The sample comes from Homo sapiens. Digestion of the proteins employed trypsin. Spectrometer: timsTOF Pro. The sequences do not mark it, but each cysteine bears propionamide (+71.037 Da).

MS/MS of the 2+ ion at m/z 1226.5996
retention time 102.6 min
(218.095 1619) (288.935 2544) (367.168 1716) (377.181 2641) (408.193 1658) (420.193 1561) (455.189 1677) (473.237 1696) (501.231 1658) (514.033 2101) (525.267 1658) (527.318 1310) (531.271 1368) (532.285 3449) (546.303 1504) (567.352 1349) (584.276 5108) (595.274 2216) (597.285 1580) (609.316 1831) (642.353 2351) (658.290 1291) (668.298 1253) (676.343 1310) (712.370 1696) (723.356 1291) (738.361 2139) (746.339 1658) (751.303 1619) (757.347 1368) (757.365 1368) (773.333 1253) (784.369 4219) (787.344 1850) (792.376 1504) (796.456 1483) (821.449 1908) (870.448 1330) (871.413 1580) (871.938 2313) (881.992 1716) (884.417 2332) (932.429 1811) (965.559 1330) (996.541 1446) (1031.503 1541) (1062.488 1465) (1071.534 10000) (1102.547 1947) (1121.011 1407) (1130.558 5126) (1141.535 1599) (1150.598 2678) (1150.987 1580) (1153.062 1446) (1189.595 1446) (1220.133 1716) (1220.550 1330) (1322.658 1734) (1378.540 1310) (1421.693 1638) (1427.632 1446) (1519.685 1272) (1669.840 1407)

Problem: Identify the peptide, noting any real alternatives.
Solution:
1. FYPLDFTFVCPTEIIAFSDR	0.99

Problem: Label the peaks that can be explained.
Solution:
- 377.181: y3
- 595.274: y5
- 821.449: y7
- 1322.658: y11
- 1421.693: y12
- 1669.840: y14
- 1071.534: y18++
- 1153.062: y19++
- 408.193: b3
- 884.417: b7
- 1031.503: b8
- 1130.558: b9
- 473.237: int(PLDF)

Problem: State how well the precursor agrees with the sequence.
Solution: The deviation from the calculated m/z of 1226.5983 is +1.1 ppm.

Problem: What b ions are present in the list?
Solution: b3, b7, b8 and b9.